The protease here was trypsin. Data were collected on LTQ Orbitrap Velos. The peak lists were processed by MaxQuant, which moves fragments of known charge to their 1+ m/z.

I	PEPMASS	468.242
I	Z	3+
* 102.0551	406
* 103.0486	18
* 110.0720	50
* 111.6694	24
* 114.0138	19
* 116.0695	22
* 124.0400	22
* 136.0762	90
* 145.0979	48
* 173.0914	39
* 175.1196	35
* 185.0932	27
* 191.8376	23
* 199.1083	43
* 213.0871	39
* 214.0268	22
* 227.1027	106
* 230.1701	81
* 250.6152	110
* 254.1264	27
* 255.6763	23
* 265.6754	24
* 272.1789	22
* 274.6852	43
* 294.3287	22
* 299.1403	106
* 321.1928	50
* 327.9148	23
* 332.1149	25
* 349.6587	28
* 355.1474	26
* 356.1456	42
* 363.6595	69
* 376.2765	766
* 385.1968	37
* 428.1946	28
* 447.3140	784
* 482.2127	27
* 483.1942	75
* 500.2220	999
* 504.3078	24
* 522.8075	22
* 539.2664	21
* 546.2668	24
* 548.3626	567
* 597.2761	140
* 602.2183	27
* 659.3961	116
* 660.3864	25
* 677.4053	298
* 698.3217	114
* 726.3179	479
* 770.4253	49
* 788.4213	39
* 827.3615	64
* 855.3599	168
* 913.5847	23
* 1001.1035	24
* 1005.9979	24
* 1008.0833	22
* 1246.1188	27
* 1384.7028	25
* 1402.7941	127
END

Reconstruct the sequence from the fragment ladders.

The precursor appears at m/z 468.242 with charge 3+; its neutral mass is 1401.704 Da.

Start at 19.018 (water plus a proton) and follow the y series from the C-terminus:
y1 376.2765: +357.2587 = K(+229.16)
y2 447.3140: +71.0375 = A
y3 548.3626: +101.0486 = T
y4 677.4053: +129.0427 = E
What is left from the last y ion to MH+: 725.31 = a gap, left open

Reading the b ions from the N-terminus, with a proton (1.007) as the start:
b(n) 385.1968: +384.1895 = a gap, left open
b(n) 500.2220: +115.0252 = D
b(n) 597.2761: +97.0541 = P
b(n) 726.3179: +129.0418 = E
b(n) 855.3599: +129.0420 = E
Between the last b ion and the whole peptide (MH+ - H2O): 529.34 = a gap, left open

Combined: (384.1895 Da)DPEETAK(+229.16). These steps give only the mass of each gap.

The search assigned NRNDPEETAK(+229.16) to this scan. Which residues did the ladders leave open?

NRN weighs 384.187, for the gap of 384.1895.
Peptide mass: 1401.705 Da (calculated).

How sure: 99%
Ion assignments: 376.2765: y1 | 447.3140: y2 | 548.3626: y3 | 274.6852: y3^2 | 677.4053: y4 | 385.1968: b3 | 500.2220: b4 | 250.6152: b4^2 | 597.2761: b5 | 299.1403: b5^2 | 726.3179: b6 | 363.6595: b6^2 | 855.3599: b7 | 659.3961: y4-18 | 254.1264: b2-17 | 482.2127: b4-18 | 483.1942: b4-17 | 355.1474: b6-17^2 | 698.3217: a6 | 827.3615: a7 | 145.0979: internal TA-28 | 173.0914: internal TA | 185.0932: internal DP-28 | 199.1083: internal PE-28 | 213.0871: internal DP | 227.1027: internal PE | 356.1456: internal PEE | 102.0551: immonium E | 230.1701: intact tag